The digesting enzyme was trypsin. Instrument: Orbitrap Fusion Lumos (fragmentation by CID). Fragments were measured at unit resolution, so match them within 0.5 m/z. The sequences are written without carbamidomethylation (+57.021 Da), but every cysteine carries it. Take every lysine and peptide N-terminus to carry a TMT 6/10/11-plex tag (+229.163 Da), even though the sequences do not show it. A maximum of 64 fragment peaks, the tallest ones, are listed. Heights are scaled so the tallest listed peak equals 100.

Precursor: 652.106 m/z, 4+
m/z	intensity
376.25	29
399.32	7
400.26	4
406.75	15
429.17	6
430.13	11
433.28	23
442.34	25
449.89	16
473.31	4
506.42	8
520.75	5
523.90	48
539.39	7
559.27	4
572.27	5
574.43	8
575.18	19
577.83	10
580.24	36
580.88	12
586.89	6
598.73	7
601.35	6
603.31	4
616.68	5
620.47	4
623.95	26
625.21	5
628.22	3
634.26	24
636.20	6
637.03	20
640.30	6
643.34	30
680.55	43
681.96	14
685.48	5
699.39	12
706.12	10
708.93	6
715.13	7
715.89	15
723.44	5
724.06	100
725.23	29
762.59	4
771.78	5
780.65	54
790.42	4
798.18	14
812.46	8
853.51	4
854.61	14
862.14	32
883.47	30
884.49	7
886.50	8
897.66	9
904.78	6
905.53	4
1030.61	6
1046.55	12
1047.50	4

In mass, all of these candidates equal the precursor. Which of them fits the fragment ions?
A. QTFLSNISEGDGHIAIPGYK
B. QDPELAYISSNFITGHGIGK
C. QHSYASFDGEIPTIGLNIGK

B - QDPELAYISSNFITGHGIGK. A count of matched b and y ions gives 3 for A, 23 for B and 4 for C.

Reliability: very high
Assigned peaks:
376.25 → y_1
406.75 → b_5^2
433.28 → y_2
442.34 → b_6^2
449.89 → y_7^2
473.31 → b_2
506.42 → y_8^2
523.90 → b_7^2
575.18 → y_14^3
580.24 → y_9^2 or b_8^2
603.31 → y_4
623.95 → b_9^2
637.03 → y_10^2
680.55 → y_11^2
699.39 → b_4
723.44 → y_5-NH3
724.06 → y_12^2
780.65 → y_13^2
798.18 → b_12^2
812.46 → b_5
854.61 → b_13^2
862.14 → y_14^2
883.47 → b_6
884.49 → b_6+i
897.66 → y_15^2
1030.61 → b_17^2
1046.55 → b_7
1047.50 → b_7+i